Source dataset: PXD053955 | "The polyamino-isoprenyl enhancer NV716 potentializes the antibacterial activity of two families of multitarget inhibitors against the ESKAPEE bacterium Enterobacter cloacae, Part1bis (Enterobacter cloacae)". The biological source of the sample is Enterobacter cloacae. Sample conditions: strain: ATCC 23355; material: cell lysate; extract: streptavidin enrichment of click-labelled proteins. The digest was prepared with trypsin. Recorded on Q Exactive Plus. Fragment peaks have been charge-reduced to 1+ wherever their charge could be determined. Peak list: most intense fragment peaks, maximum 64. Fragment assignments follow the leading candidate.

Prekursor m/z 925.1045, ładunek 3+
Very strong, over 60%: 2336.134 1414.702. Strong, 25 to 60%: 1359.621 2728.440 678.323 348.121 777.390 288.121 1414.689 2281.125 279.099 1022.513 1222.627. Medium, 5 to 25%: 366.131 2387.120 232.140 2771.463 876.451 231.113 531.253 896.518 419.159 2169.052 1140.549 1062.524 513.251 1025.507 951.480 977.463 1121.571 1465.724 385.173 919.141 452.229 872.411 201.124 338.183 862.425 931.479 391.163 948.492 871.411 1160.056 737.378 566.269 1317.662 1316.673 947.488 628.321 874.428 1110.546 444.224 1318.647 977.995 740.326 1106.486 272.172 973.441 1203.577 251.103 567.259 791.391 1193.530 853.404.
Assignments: 232.140: y2 +GR | 444.224: y4 +PD | 531.253: y5 +S | 678.323: y6 +F | 777.390: y7 +V | 876.451: y8 +V | 947.488: y9 +A | 1062.524: y10 +D | 1317.662: y13 +PSA | 1414.702: y14 +P | 2387.120: y23 | 288.121: b3 +TGE | 1359.621: b13 | 513.251: y5-H2O | 1203.577: y12-NH3 | 853.404: y17-NH3++ | 948.492: y9 isotope
Putative IDs:
1) TGEVTFLTSDHGNPPSADAVVFSPDGR, 90%
Modified residues: none | Share of listed intensity explained: 35% | Bond coverage: 12 of 26 | Neutral mass: 2772.292 Da | Order not fixed by the main ion series: T1-E3, T5-N13, P15-A17, P24-D25, G26-R27